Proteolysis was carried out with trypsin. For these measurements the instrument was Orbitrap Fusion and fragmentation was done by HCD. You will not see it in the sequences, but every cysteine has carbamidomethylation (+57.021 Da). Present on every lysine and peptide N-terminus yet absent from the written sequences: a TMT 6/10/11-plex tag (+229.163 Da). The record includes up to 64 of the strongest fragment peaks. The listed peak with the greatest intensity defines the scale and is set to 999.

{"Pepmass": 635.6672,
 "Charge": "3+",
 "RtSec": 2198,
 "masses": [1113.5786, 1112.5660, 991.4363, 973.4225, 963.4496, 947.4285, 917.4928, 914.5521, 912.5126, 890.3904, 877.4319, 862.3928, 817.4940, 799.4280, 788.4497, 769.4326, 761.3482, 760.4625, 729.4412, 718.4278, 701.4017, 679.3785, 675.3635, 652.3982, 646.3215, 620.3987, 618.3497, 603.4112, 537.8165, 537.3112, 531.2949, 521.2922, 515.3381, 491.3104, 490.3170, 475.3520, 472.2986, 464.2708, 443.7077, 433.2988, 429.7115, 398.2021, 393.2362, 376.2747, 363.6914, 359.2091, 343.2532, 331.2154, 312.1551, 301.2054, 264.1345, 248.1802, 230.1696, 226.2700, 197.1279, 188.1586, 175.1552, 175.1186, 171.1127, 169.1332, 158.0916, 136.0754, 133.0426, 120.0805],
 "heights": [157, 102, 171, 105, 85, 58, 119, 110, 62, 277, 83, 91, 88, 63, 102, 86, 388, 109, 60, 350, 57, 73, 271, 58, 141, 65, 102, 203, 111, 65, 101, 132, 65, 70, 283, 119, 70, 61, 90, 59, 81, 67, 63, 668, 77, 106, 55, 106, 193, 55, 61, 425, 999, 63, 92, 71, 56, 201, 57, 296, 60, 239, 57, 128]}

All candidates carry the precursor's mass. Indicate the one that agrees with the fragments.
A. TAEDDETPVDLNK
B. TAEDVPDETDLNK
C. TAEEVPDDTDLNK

TAEDDETPVDLNK, option A. How many b and y ions match? 11 for A, 7 for B and 6 for C.

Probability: 0.99
Fragment assignments:
* 230.1696 = tag ion
* 312.1551 = int PVD
* 331.2154 = b1
* 376.2747 = y1
* 490.3170 = y2
* 531.2949 = b3
* 646.3215 = b4
* 701.4017 = y4-NH3
* 718.4278 = y4
* 761.3482 = b5
* 817.4940 = y5
* 862.3928 = a6
* 890.3904 = b6
* 914.5521 = y6
* 973.4225 = b7-H2O
* 991.4363 = b7